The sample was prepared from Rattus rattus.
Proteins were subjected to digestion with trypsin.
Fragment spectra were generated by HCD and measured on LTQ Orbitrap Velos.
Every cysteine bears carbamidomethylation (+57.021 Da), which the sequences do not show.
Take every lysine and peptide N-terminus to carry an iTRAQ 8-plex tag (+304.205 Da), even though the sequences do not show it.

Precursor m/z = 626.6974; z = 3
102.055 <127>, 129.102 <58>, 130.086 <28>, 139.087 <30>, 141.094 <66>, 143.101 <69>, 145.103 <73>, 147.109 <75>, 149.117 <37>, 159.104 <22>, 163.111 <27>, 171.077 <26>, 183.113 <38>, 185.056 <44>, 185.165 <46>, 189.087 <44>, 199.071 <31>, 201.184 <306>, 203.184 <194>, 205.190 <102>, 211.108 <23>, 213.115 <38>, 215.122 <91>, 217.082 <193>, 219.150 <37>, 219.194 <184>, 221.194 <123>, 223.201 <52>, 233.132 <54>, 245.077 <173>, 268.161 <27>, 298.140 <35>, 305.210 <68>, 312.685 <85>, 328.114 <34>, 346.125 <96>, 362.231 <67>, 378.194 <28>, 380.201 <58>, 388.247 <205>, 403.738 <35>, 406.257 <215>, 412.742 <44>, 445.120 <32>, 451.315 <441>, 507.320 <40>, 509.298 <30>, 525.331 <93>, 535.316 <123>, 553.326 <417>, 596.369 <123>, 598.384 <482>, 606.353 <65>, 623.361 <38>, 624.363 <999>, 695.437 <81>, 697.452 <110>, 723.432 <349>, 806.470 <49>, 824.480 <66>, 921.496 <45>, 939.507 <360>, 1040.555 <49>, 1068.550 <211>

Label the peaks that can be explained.
* 451.32 = y1
* 598.38 = y2
* 697.45 = y3
* 406.26 = b1
* 553.33 = b2
* 624.36 = b3
* 723.43 = b4
* 824.48 = b5
* 939.51 = b6
* 1068.55 = b7
* 535.32 = b2-H2O
* 606.35 = b3-H2O
* 806.47 = b5-H2O
* 921.50 = b6-H2O
* 525.33 = a2
* 596.37 = a3
* 695.44 = a4
* 1040.56 = a7
* 189.09 = internal-TD-CO
* 199.07 = internal-TD-H2O
* 217.08 = internal-TD
* 245.08 = internal-DE
* 328.11 = internal-TDE-H2O
* 346.13 = internal-TDE
* 102.06 = immonium E
* 305.21 = cleaved tag

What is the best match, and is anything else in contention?
1) TFAVTDELVFK (prob. 0.99)

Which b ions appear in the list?
b1, b2, b3, b4, b5, b6 and b7.

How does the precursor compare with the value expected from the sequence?
Theoretical m/z = 626.6993, thus error = -3.0 ppm.

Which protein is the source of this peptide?
Coiled-coil domain-containing protein 22 (Ccdc22, P86182, Rattus norvegicus), residues 535 to 545.